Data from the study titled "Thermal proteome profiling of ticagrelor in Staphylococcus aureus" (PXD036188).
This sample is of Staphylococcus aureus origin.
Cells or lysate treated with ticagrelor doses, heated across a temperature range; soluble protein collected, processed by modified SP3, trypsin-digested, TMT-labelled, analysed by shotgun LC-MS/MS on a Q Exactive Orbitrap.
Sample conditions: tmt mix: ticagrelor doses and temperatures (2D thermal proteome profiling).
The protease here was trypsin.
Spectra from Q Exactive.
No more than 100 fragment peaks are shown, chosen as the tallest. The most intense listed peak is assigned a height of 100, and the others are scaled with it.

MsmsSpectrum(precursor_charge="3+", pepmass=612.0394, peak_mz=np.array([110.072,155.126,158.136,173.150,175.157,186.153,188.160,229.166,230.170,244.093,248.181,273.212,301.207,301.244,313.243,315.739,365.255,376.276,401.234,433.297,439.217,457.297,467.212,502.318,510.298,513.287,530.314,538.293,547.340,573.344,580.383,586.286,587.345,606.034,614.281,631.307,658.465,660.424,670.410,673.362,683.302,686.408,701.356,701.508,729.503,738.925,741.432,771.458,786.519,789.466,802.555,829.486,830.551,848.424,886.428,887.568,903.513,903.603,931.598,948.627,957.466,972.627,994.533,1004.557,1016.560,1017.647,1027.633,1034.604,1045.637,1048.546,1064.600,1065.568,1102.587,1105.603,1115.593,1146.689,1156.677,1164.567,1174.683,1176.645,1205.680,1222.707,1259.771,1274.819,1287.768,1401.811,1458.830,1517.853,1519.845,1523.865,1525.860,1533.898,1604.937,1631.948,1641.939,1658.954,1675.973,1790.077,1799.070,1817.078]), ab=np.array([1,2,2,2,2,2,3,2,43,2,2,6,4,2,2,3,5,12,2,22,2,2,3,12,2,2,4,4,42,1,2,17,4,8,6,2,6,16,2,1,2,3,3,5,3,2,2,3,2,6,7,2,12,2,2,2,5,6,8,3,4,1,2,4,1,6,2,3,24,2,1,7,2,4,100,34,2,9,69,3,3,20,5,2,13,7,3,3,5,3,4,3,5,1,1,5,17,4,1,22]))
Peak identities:
230.170,intact tag
244.093,int(NE)
273.212,a1+
301.207,b1+
365.255,b3++
376.276,y1+
433.297,y2+
457.297,b5-H2O++
530.314,y3-NH3+
547.340,y3+
606.034,parent-H2O+++
658.465,b2+
660.424,y4+
701.508,a3+
729.503,b3+
771.458,y5-H2O+
789.466,y5+
802.555,a4+
830.551,b4+
903.513,y6+
903.603,a5+
931.598,b5+
1004.557,y7+
1017.647,a6+
1027.633,b6-H2O+
1045.637,b6+
1105.603,y8+
1146.689,a7+
1156.677,b7-H2O+
1174.683,b7+
1176.645,y9+
1259.771,a8+
1287.768,b8+
1401.811,b9+
1458.830,b10+
1533.898,y10+
Peptide candidates: {"(tmt)-AK(tmt)ATTNEINGK(tmt)": "99%"}
Chemical formula: C71[13C]12H143N18[15N]3O24
Theoretical neutral mass: 1833.0928 Da
Precursor mass error: +1.9 ppm
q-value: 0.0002
From protein: Alanine--tRNA ligase (alaS, P67010)
Protein positions: 379-389
Order not fixed by the main ion series: none